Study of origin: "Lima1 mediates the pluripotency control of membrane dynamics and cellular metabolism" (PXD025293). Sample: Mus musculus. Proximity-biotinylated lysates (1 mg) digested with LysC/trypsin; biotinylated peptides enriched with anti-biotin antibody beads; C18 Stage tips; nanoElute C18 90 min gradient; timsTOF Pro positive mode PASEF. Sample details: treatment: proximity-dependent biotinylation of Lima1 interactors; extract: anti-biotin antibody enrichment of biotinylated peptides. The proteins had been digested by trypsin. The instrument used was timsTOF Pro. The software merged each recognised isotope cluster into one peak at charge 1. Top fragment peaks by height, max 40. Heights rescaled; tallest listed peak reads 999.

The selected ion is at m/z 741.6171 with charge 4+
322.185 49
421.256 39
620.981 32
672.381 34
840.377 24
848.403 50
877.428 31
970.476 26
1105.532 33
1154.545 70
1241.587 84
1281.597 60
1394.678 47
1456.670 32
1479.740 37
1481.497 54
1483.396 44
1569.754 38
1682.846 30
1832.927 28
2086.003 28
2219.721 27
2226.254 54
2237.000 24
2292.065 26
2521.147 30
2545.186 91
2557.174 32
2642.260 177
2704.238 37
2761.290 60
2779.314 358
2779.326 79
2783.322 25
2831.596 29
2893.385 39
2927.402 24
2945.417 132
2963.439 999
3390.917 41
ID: ALHVGFDHFEQLLSGAHWMDQHFLK (confident)
Calculated monoisotopic mass: 2962.4337 Da; Organism: Mus musculus
Fragment assignments: b3 = 322.185 | b4 = 421.256 | y5 = 672.381 | y21³⁺ = 848.403 | b8 = 877.428 | y16²⁺ = 970.476 | y9 = 1241.587 | b11 = 1281.597 | b12 = 1394.678 | y12 = 1456.670 | y13 = 1569.754 | y14 = 1682.846 | b20 = 2292.065 | b22 = 2557.174 | y22 = 2642.260 | b23 = 2704.238 | y23-H2O = 2761.290 | y23 = 2779.314 | parent = 2963.439